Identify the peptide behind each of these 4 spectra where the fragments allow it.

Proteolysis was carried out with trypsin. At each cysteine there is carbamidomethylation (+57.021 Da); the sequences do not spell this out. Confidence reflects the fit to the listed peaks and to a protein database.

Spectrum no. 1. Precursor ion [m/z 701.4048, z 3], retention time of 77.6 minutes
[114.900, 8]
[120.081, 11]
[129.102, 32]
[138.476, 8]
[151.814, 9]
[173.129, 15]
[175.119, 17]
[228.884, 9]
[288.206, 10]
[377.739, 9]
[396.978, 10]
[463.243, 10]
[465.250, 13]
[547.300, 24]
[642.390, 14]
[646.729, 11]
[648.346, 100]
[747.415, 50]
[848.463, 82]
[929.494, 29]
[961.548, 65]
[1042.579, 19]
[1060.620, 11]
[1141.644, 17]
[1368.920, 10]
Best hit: LKEGITATDLVLTVTQMLR - very likely, 90%
Formula: C92H164N24O29S | Measured neutral mass: 2101.193 Da
Fragment matches:
175.119: y1
288.206: y2
547.300: y4
648.346: y5
747.415: y6
848.463: y7
961.548: y8
1060.620: y9
642.390: b6
929.494: b9
465.250: b9²⁺
1042.579: b10
1141.644: b11

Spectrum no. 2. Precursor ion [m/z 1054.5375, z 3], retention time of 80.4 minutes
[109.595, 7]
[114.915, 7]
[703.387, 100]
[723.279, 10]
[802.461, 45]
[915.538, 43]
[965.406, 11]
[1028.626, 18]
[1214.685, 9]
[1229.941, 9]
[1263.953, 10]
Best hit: YIDSEDIENQGTALLEGVDAILVPGGFGLR - toss-up, 60%
Measured neutral mass: 3160.591 Da
Fragment matches:
703.387: y7
802.461: y8
915.538: y9
1028.626: y10
1214.685: y12
723.279: b6
965.406: b8

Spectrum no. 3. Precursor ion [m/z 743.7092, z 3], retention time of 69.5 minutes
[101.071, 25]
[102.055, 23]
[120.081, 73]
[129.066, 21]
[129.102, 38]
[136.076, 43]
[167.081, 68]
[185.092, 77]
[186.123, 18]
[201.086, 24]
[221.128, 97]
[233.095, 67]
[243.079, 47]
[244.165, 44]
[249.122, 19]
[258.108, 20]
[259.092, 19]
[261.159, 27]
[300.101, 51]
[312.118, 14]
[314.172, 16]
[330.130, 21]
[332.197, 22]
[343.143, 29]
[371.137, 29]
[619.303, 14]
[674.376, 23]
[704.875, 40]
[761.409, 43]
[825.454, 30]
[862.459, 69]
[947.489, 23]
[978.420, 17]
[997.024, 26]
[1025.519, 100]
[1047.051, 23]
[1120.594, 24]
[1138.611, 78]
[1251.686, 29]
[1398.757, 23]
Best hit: EMGAEEALFILYTSGSTGKPK - very likely, 90%
Formula: C99H157N23O33S | Measured neutral mass: 2228.106 Da
Fragment matches:
244.165: y2
674.376: y7
761.409: y8
862.459: y9
1025.519: y10
1138.611: y11
1251.686: y12
1398.757: y13
978.420: b9
129.102: y1-H2O
1120.594: y11-H2O
947.489: y18-H2O²⁺
243.079: b2-H2O
300.101: b3-H2O
371.137: b4-H2O
102.055: a1
233.095: a2
101.071: int. GA-CO
129.066: int. GA
186.123: int. GK
201.086: int. AE
258.108: int. GAE
259.092: int. EE
261.159: int. LF
312.118: int. AEE-H2O
314.172: int. EAL
330.130: int. AEE
332.197: int. ALF
120.081: immonium F
136.076: immonium Y

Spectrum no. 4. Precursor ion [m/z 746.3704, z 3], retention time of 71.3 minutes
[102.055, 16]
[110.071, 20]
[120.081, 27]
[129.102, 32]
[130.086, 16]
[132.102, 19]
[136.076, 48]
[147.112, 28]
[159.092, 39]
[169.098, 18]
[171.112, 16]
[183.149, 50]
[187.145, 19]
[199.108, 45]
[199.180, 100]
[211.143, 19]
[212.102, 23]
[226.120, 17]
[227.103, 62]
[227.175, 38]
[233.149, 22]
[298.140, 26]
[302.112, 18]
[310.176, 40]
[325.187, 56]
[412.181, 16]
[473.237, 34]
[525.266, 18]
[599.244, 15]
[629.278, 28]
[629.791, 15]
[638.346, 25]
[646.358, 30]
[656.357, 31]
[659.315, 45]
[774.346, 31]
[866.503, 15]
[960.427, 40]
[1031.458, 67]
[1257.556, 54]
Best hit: LLGSVGEPINPEAWDWYYK - near certain, 99%
Formula: C107H149N23O30 | Measured neutral mass: 2236.089 Da
Fragment matches:
147.112: y1
310.176: y2
473.237: y3
659.315: y4
774.346: y5
960.427: y6
1031.458: y7
1257.556: y9
629.278: y9²⁺
227.175: b2
656.357: b7
866.503: b9
129.102: y1-H2O
130.086: y1-NH3
638.346: b7-H2O
199.180: a2
171.112: int. LG
183.149: int. PI-CO
199.108: int. EP-CO
211.143: int. PI
212.102: int. NP
227.103: int. EP
298.140: int. PEA
302.112: int. WD
325.187: int. PIN
412.181: int. NPEA
599.244: int. PEAWD
102.055: immonium E
136.076: immonium Y
159.092: immonium W